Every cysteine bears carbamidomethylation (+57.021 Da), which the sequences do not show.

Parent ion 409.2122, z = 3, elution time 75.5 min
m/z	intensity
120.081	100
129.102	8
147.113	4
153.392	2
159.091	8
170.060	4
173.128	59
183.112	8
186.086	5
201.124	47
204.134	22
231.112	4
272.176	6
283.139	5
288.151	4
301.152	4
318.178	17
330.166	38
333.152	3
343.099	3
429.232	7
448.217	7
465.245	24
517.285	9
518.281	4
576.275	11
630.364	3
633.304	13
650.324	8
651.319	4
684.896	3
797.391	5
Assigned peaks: 147.113 y1 +K, 204.134 y2 +G, 318.178 y3 +N, 465.245 y4 +F, 650.324 y6 +GQ, 797.391 y7 +F, 201.124 b2 +SI, 330.166 b3 +E, 429.232 b4 +V, 129.102 y1-H2O, 301.152 y3-NH3, 448.217 y4-NH3, 576.275 y5-NH3, 633.304 y6-NH3, 183.112 b2-H2O, 173.128 a2, 186.086 int. GQ, 120.081 imm(F)
Shortlist:
1. SIEVFGQFNGK [very high]
Elemental formula: C56H84N14O17
Calculated mass: 1224.6139 Da
Mass error: +0.7 ppm
Intensity explained: 86%
Cleavages seen: 8 of 10
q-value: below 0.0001
Protein: Complement component C9 (C9, P02748)
Organism: Homo sapiens
Observed mass: 1224.615 Da

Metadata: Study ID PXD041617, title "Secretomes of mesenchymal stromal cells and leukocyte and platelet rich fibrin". The sample comes from Homo sapiens. Experimental condition: material: L-PRF conditioned medium; extract: conditioned medium, 3 kDa ultrafiltration. Digestion protease: trypsin. Spectra were recorded on LTQ Orbitrap Elite using HCD fragmentation.